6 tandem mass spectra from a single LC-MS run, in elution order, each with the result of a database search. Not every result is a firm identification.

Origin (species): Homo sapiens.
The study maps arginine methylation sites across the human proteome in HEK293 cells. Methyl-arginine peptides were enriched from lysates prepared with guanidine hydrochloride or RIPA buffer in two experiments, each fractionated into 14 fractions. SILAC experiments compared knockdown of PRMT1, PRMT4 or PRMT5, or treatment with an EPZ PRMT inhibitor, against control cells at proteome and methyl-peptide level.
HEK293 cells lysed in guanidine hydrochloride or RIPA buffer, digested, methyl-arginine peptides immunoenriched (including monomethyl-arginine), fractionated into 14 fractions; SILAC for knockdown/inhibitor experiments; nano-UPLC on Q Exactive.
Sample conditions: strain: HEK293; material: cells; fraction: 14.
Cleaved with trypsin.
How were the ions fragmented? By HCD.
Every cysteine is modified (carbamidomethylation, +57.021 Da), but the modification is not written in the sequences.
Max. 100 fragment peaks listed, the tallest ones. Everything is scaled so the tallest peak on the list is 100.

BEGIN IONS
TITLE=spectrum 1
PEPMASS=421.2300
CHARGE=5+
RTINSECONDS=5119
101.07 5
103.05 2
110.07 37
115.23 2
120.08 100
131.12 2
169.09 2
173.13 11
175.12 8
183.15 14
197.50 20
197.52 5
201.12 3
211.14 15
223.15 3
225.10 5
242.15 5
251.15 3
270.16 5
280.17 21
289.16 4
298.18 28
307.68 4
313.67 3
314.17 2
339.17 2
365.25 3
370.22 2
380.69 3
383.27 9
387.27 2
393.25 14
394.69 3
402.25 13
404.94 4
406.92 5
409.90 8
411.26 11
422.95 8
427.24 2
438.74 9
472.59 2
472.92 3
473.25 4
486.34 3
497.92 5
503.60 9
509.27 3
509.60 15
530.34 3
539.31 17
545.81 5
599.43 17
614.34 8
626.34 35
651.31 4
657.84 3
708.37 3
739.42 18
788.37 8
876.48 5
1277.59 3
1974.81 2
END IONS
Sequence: PLSLFQ(deam)TSHTLHLSHLNR
Confidence: 85%
Also possible: PLSLFQTSHTLHLSHLNR as its M+1 isotope 15%
The extra dalton could be deamidation or an isotope peak.
Molecular formula: C94H148N28O27; Species: Homo sapiens
Ions assigned (best match): imm(H) = 110.07 | imm(F) = 120.08 | int(LS-CO) = 173.13 | y1 = 175.12 | a2 = 183.15 | int(LS) = 201.12 | b2 = 211.14 | int(LH-CO) = 223.15 | int(SH) = 225.10 | int(LH) = 251.15 | y4++ = 270.16 | b3-H2O = 280.17 | y2 = 289.16 | b3 = 298.18 | y5++ = 313.67 | y6++ = 370.22 | a4 = 383.27 | b4-H2O = 393.25 | y3 = 402.25 | y10+++ = 409.90 | b4 = 411.26 | y7++ = 438.74 | y12+++ = 472.59 | y12+++ isotope = 472.92 | y12+++ 2nd isotope = 473.25 | y4 = 539.31 | y9++ = 545.81 | y10++ = 614.34 | y5 = 626.34 | y12++ = 708.37 | y6 = 739.42 | y7 = 876.48

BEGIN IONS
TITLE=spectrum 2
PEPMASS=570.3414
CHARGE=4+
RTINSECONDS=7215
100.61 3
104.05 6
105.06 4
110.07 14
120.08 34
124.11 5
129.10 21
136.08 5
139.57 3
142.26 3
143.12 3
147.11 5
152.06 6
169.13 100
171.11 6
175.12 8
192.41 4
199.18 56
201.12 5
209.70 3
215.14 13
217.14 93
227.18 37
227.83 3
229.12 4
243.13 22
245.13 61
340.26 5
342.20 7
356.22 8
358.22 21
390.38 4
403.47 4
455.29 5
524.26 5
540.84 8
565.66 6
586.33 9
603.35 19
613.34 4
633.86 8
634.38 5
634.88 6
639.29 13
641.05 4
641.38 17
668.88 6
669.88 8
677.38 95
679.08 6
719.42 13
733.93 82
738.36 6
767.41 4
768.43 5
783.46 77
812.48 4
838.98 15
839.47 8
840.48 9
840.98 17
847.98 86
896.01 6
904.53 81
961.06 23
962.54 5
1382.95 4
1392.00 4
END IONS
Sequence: LMLLLEVISGERLPKPERGK
Confidence: 99%
Molecular formula: C102H180N28O28S; Species: Homo sapiens
Ions assigned: imm(M) = 104.05 | y1-H2O = 129.10 | y1 = 147.11 | int(LL-CO) = 199.18 | int(IS) = 201.12 | int(LE-CO) = 215.14 | a2 = 217.14 | int(LL) = 227.18 | int(EV) = 229.12 | int(LE) = 243.13 | b2 = 245.13 | int(LLL) = 340.26 | int(LEV) = 342.20 | int(LLE) = 356.22 | b3 = 358.22 | y9++ = 540.84 | y15+++ = 565.66 | y5 = 586.33 | y16+++ = 603.35 | y11++ = 633.86 | y17+++ = 641.05 | y12++ = 677.38 | y13++ = 733.93 | y14++ = 783.46 | y15-H2O++ = 838.98 | y15-NH3++ = 839.47 | y15++ = 847.98 | y16-NH3++ = 896.01 | y16++ = 904.53 | y17++ = 961.06

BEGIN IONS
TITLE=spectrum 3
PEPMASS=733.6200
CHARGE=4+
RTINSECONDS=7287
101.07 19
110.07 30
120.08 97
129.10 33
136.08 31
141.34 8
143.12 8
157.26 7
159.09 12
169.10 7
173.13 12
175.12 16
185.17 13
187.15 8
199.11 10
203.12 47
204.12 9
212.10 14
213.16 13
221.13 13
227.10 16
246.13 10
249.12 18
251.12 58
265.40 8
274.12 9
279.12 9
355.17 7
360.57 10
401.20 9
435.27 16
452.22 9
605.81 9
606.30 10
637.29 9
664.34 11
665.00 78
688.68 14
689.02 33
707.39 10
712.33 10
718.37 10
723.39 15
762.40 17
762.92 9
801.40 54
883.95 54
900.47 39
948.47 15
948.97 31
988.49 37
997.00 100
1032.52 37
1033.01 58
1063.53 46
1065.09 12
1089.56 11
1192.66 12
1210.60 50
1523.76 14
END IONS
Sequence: FMQTFVLAPEGSVANKFYVHNDIFR as its M+1 isotope
Confidence: 45%
Also possible: FMQ(deam)TFVLAPEGSVANKFYVHNDIFR 45%
The extra dalton could be deamidation or an isotope peak.
Species: Homo sapiens
Ions assigned (best match): imm(Q) = 101.07 | imm(H) = 110.07 | imm(F) = 120.08 | imm(Y) = 136.08 | int(AP) = 169.10 | y1 = 175.12 | int(VL-CO) = 185.17 | int(PE-CO) = 199.11 | int(VL) = 213.16 | int(TF-CO) = 221.13 | int(PE) = 227.10 | int(TF) = 249.12 | a2 = 251.12 | b2 = 279.12 | y6++ = 401.20 | y3 = 435.27 | y9++ = 605.81 | y5 = 664.34 | y17+++ = 665.00 | y18+++ = 688.68 | y18+++ isotope = 689.02 | y12++ = 762.40 | y6 = 801.40 | y15++ = 883.95 | y7 = 900.47 | y16++ = 948.47 | y16++ isotope = 948.97 | y17-NH3++ = 988.49 | y17++ = 997.00 | y18++ = 1032.52 | y18++ isotope = 1033.01 | y8 = 1063.53 | y9 = 1210.60 | y12 = 1523.76

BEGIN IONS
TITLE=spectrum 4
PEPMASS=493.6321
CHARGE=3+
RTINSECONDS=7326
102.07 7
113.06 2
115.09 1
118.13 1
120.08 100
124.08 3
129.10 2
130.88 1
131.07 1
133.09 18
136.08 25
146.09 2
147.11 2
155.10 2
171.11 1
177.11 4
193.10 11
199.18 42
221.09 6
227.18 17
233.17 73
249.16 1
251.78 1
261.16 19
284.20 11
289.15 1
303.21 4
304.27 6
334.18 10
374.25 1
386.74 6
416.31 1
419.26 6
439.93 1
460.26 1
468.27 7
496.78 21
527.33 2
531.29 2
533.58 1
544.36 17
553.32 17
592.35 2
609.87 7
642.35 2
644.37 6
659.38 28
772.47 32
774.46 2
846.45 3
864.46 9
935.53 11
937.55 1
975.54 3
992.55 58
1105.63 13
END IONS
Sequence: FILLGYLDQLRK
Confidence: 99%
Molecular formula: C71H115N17O17; Species: Homo sapiens
Ions assigned: imm(F) = 120.08 | y1-H2O = 129.10 | imm(Y) = 136.08 | y1 = 147.11 | int(LG) = 171.11 | int(GY-CO) = 193.10 | int(IL-CO) = 199.18 | int(GY) = 221.09 | int(IL) = 227.18 | a2 = 233.17 | b2 = 261.16 | int(LLG) = 284.20 | y2 = 303.21 | int(LGY) = 334.18 | b3 = 374.25 | y6++ = 386.74 | y7++ = 468.27 | y8++ = 496.78 | y4-NH3 = 527.33 | b5 = 544.36 | y9++ = 553.32 | y10++ = 609.87 | y5-NH3 = 642.35 | y5 = 659.38 | y6 = 772.47 | b8 = 935.53 | y8-NH3 = 975.54 | y8 = 992.55 | y9 = 1105.63

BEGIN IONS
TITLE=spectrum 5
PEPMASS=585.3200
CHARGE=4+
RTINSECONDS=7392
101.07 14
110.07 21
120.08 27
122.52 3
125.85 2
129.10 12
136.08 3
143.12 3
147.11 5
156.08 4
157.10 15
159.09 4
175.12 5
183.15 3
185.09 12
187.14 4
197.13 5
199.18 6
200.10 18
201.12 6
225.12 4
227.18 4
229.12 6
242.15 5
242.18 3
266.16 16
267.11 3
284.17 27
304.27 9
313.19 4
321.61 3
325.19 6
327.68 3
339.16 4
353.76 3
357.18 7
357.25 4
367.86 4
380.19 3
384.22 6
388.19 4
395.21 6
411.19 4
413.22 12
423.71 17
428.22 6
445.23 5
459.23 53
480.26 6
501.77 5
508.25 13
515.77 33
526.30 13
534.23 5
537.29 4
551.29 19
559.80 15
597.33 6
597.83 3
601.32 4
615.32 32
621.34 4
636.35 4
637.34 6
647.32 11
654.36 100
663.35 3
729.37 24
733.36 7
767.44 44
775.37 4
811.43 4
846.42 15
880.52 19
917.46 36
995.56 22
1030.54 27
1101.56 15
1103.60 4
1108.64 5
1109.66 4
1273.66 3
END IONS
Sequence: PSPDHIQAAIAQLDLLGALEHK as its M+1 isotope
Confidence: 90%
Molecular formula: C104H169N29O32; Species: Homo sapiens
Ions assigned: imm(Q) = 101.07 | imm(H) = 110.07 | y1-H2O = 129.10 | y1 = 147.11 | a2 = 157.10 | b2 = 185.09 | int(LL-CO) = 199.18 | int(QA) = 200.10 | int(LD-CO) = 201.12 | int(LL) = 227.18 | int(LD) = 229.12 | int(IQ) = 242.15 | y2-H2O = 266.16 | int(EH) = 267.11 | y2 = 284.17 | int(IQA) = 313.19 | y6++ = 327.68 | int(QLD) = 357.18 | int(LEH) = 380.19 | y7++ = 384.22 | b7++ = 388.19 | y3-H2O = 395.21 | y3 = 413.22 | b8++ = 423.71 | int(AQLD) = 428.22 | b9++ = 459.23 | b10++ = 515.77 | y4 = 526.30 | b5 = 534.23 | b11++ = 551.29 | y5 = 597.33 | b12++ = 615.32 | y6-H2O = 636.35 | y6-NH3 = 637.34 | b6 = 647.32 | y6 = 654.36 | b13-NH3++ = 663.35 | b14++ = 729.37 | y7 = 767.44 | b7 = 775.37 | b8 = 846.42 | y8 = 880.52 | b9 = 917.46 | y9 = 995.56 | b10 = 1030.54 | b11 = 1101.56 | y10 = 1108.64

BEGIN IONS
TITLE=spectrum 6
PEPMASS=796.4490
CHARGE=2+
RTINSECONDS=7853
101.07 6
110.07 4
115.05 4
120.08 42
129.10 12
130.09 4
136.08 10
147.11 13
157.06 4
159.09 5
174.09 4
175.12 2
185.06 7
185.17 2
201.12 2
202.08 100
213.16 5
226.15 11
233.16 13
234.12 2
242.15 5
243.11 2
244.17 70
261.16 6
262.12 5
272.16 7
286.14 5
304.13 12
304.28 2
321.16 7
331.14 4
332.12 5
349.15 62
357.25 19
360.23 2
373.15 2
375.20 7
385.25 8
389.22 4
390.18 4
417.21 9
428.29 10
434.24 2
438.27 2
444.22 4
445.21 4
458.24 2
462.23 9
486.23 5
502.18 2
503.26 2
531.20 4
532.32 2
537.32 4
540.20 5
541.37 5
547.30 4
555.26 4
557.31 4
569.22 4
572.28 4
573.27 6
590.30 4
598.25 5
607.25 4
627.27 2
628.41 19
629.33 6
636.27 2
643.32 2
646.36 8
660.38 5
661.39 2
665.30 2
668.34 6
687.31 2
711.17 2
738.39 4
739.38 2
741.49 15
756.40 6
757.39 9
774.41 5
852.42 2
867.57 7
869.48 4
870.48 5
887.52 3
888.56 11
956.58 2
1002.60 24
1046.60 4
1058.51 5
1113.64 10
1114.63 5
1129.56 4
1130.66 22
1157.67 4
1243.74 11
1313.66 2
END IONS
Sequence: SNFLQNFLSLALPK
Confidence: 99%
Molecular formula: C75H118N18O20; Species: Homo sapiens
Ions assigned: imm(Q) = 101.07 | imm(F) = 120.08 | y1-H2O = 129.10 | y1-NH3 = 130.09 | y1 = 147.11 | a2 = 174.09 | b2-NH3 = 185.06 | int(LS) = 201.12 | b2 = 202.08 | y2-H2O = 226.15 | int(FL-CO) = 233.16 | int(NF-CO) = 234.12 | int(LQ) = 242.15 | int(QN) = 243.11 | y2 = 244.17 | int(FL) = 261.16 | int(NF) = 262.12 | int(SLA) = 272.16 | a3 = 321.16 | b3-H2O = 331.14 | b3-NH3 = 332.12 | b3 = 349.15 | y3 = 357.25 | int(NFL) = 375.20 | int(LSLA) = 385.25 | int(FLQ) = 389.22 | int(QNF) = 390.18 | y4 = 428.29 | a4 = 434.24 | b4-H2O = 444.22 | b4-NH3 = 445.21 | b4 = 462.23 | int(NFLQ) = 503.26 | y5 = 541.37 | b5-H2O = 572.28 | b5-NH3 = 573.27 | b5 = 590.30 | b6-NH3 = 687.31 | y7 = 741.49 | y8 = 888.56 | y9 = 1002.60 | y10 = 1130.66 | y11 = 1243.74